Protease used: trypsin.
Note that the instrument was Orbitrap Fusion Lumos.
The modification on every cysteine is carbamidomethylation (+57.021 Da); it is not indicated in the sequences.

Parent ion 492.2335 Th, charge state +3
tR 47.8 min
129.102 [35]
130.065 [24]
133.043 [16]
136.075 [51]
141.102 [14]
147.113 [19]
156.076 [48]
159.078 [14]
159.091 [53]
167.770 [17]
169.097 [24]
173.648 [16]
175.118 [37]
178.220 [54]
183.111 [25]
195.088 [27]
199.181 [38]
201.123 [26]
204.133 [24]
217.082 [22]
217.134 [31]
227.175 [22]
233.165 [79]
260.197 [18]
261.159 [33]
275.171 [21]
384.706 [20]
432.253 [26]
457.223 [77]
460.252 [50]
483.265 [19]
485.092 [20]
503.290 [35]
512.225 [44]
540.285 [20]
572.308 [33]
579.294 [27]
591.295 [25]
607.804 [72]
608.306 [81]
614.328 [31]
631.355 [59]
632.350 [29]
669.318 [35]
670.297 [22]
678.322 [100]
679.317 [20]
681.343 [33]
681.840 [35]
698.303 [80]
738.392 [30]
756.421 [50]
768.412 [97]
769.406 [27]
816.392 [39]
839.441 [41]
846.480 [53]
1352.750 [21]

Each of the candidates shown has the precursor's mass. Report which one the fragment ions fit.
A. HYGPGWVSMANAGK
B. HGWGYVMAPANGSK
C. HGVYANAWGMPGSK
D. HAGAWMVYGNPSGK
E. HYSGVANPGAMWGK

A (HYGPGWVSMANAGK). Looking at matched b and y ions, we get 9 for A, 3 for B, 4 for C, 3 for D and 3 for E.

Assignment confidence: 99%
Labelled peaks: {"678.32": "y7", "698.30": "b6", "159.09": "imm. W", "136.08": "imm. Y", "460.25": "y5", "512.23": "b5", "129.10": "y1-H2O", "669.32": "y13^2", "591.30": "y6", "204.13": "y2", "275.17": "y3", "147.11": "y1"}